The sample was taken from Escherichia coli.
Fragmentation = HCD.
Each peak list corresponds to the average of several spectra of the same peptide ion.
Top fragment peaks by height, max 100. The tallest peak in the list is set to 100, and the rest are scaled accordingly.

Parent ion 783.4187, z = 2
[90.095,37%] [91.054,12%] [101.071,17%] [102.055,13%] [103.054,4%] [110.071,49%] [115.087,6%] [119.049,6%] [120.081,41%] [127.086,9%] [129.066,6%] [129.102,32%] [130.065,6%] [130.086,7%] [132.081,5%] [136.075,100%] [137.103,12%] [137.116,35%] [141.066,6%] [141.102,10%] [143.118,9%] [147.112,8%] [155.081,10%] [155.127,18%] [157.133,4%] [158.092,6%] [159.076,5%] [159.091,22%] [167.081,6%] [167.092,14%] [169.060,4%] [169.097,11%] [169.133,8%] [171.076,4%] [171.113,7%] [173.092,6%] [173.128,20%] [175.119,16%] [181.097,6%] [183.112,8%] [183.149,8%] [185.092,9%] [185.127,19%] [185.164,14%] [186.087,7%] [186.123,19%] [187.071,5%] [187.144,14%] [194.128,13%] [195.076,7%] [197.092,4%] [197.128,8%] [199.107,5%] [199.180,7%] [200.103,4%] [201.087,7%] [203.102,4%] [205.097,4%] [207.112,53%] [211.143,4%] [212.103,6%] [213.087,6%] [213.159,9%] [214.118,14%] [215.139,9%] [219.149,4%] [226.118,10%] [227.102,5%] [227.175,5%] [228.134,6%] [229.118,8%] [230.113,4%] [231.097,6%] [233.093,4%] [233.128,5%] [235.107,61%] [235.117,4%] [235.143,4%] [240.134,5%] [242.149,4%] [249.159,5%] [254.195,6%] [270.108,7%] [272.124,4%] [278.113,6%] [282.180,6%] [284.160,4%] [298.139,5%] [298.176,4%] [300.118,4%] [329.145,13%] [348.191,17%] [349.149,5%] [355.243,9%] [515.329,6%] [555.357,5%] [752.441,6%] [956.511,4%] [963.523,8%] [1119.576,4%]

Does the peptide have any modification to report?
Yep: a heavy SILAC label on K14.

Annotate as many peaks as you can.
136.075 imm. Y, 235.107 b2, 207.112 a2, 137.116 y1-18, 155.127 y1, 348.191 b3, 355.243 y3, 254.195 y2, 555.357 y5, 349.149 YNA internal, 956.511 y9, 1119.576 y10

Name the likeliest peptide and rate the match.
AYLVYNATDTVTVK[Label:13C(6)15N(2)] (firm)

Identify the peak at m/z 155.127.
m/z: 155.127 | Ion: y1 | Description: the last residue (K), charge 1+

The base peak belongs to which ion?
The m/z 136.075 peak is imm. Y, meaning the immonium ion of tyrosine.

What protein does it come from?
Colicin I receptor (cirA, P17315), residues 398 to 411.